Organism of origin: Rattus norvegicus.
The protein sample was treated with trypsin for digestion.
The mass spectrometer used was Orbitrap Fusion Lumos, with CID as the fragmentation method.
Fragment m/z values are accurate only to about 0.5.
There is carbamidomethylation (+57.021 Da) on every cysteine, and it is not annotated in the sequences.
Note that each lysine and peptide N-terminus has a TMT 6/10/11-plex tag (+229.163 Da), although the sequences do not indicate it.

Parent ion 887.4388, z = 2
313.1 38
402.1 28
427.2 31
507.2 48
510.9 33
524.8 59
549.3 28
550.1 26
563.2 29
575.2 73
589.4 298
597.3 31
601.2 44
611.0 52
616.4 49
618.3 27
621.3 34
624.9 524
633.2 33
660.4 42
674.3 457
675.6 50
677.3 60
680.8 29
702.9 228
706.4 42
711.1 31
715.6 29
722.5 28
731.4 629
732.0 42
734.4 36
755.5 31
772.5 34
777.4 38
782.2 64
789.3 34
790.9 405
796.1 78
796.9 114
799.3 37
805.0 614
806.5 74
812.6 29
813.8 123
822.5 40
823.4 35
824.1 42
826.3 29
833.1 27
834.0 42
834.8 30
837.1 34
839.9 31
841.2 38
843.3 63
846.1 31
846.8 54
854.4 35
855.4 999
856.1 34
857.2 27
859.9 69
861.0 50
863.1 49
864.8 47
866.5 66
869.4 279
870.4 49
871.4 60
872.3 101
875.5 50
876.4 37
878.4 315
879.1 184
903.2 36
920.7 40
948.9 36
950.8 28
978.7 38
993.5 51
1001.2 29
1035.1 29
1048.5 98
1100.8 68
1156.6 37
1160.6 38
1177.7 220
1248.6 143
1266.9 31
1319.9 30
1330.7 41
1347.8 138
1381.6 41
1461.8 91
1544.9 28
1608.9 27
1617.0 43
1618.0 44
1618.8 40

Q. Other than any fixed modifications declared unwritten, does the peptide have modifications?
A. None to report.

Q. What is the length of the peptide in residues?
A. Its length is 13 residues.

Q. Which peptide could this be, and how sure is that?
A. YRQENQEAVGGFF (almost certain)

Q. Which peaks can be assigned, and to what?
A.
  427.2 y4
  549.3 b2
  589.4 b7^2
  597.3 y6
  624.9 b8^2
  660.4 b3-NH3
  674.3 b9^2
  702.9 b10^2
  731.4 b11^2
  805.0 b12^2
  806.5 b4
  854.4 y8
  878.4 precursor-H2O^2
  1048.5 b6
  1160.6 b7-NH3
  1177.7 b7
  1248.6 b8
  1330.7 b9-NH3
  1347.8 b9
  1461.8 b11
  1608.9 b12

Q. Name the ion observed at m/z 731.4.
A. The peak at m/z 731.4 belongs to b11^2, i.e. the first 11 residues (YRQENQEAVGG), charge 2+.

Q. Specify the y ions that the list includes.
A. y4, y6 and y8.